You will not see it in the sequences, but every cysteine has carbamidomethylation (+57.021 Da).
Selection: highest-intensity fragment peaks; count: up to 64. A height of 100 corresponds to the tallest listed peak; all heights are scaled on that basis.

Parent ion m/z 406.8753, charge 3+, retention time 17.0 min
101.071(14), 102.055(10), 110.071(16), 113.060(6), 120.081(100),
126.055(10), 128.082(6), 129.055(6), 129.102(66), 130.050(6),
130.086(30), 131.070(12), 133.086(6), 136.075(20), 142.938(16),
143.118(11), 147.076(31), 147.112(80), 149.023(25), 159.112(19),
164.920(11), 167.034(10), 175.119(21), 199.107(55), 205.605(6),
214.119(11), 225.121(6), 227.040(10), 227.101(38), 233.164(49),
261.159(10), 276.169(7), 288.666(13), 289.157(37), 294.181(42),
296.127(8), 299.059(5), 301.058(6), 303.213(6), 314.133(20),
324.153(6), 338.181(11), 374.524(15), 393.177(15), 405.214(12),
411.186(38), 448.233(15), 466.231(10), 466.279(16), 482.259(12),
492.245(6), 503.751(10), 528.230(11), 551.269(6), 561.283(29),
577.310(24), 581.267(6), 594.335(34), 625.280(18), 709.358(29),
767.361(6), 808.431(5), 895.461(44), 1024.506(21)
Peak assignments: y1 = 147.112, y2 = 303.213, y3 = 466.279, y4 = 594.335, y5 = 709.358, y6 = 808.431, y7 = 895.461, y7^2+ = 448.233, y8 = 1024.506, y9^2+ = 561.283, y9^3+ = 374.524, b3 = 324.153, b4 = 411.186, b6 = 625.280, y1-H2O = 129.102, y1-NH3 = 130.086, y4-NH3 = 577.310, y4-NH3^2+ = 289.157, y8-H2O^2+ = 503.751, b4-H2O = 393.177, b5-H2O = 492.245, internal PES = 314.133, internal PESVD = 528.230, imm. Q = 101.071, imm. E = 102.055, imm. Y = 136.075
Rank 1: PPESVDQYRK
ID confidence: 99%
Theoretical neutral mass: 1217.6041 Da; Cleavages seen: 9 of 9; From protein: Exportin-2 (CSE1L, P55060); Position in protein: 759-768; Taxon: Homo sapiens; Measured neutral mass: 1217.604 Da; Residues whose order the peaks leave open: none

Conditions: The sample derives from Homo sapiens. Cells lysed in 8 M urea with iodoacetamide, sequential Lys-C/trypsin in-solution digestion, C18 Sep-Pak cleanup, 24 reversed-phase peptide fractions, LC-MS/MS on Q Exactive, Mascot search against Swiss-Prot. Sample conditions: run type: fraction series; strain: HCCLM3; material: cells; health: hepatocellular carcinoma; method: Q Exactive, data-dependent LC-MS/MS. The fragmentation method was HCD.